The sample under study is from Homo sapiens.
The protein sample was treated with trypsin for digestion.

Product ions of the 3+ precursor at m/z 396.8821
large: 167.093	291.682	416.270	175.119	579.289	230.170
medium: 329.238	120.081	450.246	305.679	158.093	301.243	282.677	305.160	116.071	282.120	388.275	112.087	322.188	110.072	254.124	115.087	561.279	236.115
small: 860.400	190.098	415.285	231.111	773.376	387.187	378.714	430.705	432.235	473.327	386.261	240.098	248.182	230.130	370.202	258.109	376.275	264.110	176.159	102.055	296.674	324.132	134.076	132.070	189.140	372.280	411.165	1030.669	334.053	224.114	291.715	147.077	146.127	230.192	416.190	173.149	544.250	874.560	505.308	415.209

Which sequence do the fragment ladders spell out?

Given a precursor m/z of 396.8821 and a charge of 3+, the neutral mass equals 1187.624 Da.

y series from the C-terminal end, starting value H2O + H+ (19.018):
y1 175.119: +156.101 = R
y2 322.188: +147.069 = F
y3 450.246: +128.058 = Q
y4 579.289: +129.043 = E
y5 773.376: +194.087 = H(+57.02)
y6 860.400: +87.024 = S
From the last y ion up to MH+: 328.23 = V with the terminal +229.16

b-ion ladder, read starting at the N-terminus, from a single proton (1.007):
b1 329.238: +328.231 = V with the terminal +229.16
b2 416.270: +87.032 = S

The matching peptide is (+229.16)-VSH(+57.02)EQFR; 1187.625 Da is its calculated mass.

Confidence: good
Marked peaks:
ion	m/z
Imm-E	102.06
Imm-H	110.07
Imm-R-NH3	112.09
Imm-F	120.08
y1-NH3	158.09
y1	175.12
cleaved tag	230.17
int(EQ-H2O)	240.10
int(SH(+57.02)-CO)	254.12
int(EQ)	258.11
int(SH(+57.02)-H2O)	264.11
int(SH(+57.02))	282.12
b3-H2O++	296.67
a1	301.24
y2-NH3	305.16
b3++	305.68
y2	322.19
int(H(+57.02)E)	324.13
b1	329.24
b4++	370.20
y5++	387.19
a2	388.28
int(SH(+57.02)E)	411.17
b2	416.27
y6++	430.71
y3-H2O	432.24
y3	450.25
y4-H2O	561.28
y4	579.29
y5	773.38
y6	860.40